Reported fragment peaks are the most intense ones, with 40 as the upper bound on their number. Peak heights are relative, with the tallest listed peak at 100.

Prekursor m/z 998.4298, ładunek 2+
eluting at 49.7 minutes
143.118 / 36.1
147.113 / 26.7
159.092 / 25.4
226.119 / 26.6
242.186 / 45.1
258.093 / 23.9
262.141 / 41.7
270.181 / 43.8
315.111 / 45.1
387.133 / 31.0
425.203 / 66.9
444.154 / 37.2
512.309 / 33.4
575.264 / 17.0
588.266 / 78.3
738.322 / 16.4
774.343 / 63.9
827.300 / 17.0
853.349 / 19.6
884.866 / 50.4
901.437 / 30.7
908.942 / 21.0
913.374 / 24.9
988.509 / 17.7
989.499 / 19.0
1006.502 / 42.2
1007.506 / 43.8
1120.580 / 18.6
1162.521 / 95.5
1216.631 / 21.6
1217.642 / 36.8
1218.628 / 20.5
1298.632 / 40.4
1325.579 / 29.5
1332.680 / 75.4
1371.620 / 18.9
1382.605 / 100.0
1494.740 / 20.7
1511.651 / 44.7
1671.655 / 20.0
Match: VAGPC(cam)EGYYPQWYYDK 99%
Elemental formula: C94H122N20O27S; Source protein: Papilin (PSYICH_LOCUS11658, A0A9P0D704); Location: 1716-1731
Ion assignments:
143.118 / 36.1 <a2>
147.113 / 26.7 <y1>
159.092 / 25.4 <W immonium>
226.119 / 26.6 <int. PQ>
242.186 / 45.1 <unknown>
258.093 / 23.9 <unknown>
262.141 / 41.7 <y2>
270.181 / 43.8 <unknown>
315.111 / 45.1 <int. GPC(cam)>
387.133 / 31.0 <int. PC(cam)E>
425.203 / 66.9 <y3>
444.154 / 37.2 <int. GPC(cam)E>
512.309 / 33.4 <unknown>
575.264 / 17.0 <int. YPQW>
588.266 / 78.3 <y4>
738.322 / 16.4 <int. PQWYY>
774.343 / 63.9 <y5>
827.300 / 17.0 <unknown>
853.349 / 19.6 <int. PQWYYD>
884.866 / 50.4 <y13 2+>
901.437 / 30.7 <unknown>
908.942 / 21.0 <unknown>
913.374 / 24.9 <y14 2+>
988.509 / 17.7 <unknown>
989.499 / 19.0 <unknown>
1006.502 / 42.2 <unknown>
1007.506 / 43.8 <unknown>
1120.580 / 18.6 <unknown>
1162.521 / 95.5 <y8>
1216.631 / 21.6 <unknown>
1217.642 / 36.8 <unknown>
1218.628 / 20.5 <unknown>
1298.632 / 40.4 <unknown>
1325.579 / 29.5 <y9>
1332.680 / 75.4 <unknown>
1371.620 / 18.9 <unknown>
1382.605 / 100.0 <y10>
1494.740 / 20.7 <unknown>
1511.651 / 44.7 <y11>
1671.655 / 20.0 <y12>

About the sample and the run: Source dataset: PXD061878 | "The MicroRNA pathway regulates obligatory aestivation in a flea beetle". The sample derives from Psylliodes chrysocephalus. Sample conditions: material: whole body, adult females (pool of 4). Protease for the digest: trypsin. Setup: Q Exactive, HCD.